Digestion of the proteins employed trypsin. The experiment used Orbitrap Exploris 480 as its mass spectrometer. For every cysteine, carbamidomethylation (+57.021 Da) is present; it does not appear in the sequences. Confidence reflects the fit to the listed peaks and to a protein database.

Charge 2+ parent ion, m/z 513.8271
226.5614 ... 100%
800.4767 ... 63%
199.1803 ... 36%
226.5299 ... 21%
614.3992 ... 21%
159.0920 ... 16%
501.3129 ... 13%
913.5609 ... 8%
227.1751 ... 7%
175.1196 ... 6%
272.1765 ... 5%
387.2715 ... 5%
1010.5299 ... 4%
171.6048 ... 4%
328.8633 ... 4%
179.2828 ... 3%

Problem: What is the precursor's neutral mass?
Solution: It is 1025.640 Da, since (m/z − 1.00728) × 2 gives that value.

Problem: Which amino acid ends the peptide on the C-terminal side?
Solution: Arginine, written R.

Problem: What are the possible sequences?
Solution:
1) IIWLNIVR [confident, 99%]

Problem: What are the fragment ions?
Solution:
mz,ion
159.0920,W immonium
175.1196,y1
199.1803,a2
227.1751,b2
387.2715,y3
501.3129,y4
614.3992,y5
800.4767,y6
913.5609,y7

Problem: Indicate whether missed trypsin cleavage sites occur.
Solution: No, none.

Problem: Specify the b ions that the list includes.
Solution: b2.